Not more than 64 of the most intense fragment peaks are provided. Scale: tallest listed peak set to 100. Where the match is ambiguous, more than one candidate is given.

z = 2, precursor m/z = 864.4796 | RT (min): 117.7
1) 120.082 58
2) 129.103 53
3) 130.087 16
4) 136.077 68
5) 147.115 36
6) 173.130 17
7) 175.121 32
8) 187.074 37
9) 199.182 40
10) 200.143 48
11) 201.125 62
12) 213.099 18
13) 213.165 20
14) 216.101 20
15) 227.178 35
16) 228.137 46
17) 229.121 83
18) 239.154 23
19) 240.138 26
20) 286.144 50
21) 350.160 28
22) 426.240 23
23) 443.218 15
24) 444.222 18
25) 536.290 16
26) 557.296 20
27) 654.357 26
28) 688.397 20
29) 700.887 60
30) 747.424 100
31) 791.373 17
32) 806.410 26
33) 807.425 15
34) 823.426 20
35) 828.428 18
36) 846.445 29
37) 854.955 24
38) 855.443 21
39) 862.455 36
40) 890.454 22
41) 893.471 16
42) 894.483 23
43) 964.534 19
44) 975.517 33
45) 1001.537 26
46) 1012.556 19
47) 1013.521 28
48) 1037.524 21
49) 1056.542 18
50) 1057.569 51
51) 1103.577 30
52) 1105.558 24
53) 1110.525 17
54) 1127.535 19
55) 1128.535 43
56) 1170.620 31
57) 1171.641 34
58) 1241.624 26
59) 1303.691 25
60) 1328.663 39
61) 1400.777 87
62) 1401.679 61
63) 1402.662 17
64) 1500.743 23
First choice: DLVPSLQLDPAQIYR [0.99]
Modifications: none
Theoretical neutral mass: 1726.9254 Da
Precursor error: +11.1 ppm
Bond coverage: 8 of 14
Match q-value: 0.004
Cleavage: one end was not made by the enzyme
Annotation:
Y immonium 136.08
y(1)+ 175.12
a(2)+ 201.13
b(2)+ 229.12
int. PSLQ 426.24
int. PSLQLD 654.36
y(12)++ 700.89
y(6)+ 747.42
y(7)+ 862.46
y(8)+ 975.52
y(9)+ 1103.58
y(11)+ 1303.69
y(12)+ 1400.78

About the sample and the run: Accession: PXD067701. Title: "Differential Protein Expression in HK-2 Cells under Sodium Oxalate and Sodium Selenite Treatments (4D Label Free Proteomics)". The biological source of the sample is Homo sapiens. Conditions of this sample: strain: HK-2; material: cells. Protease used: trypsin. Acquisition: HCD on Q Exactive.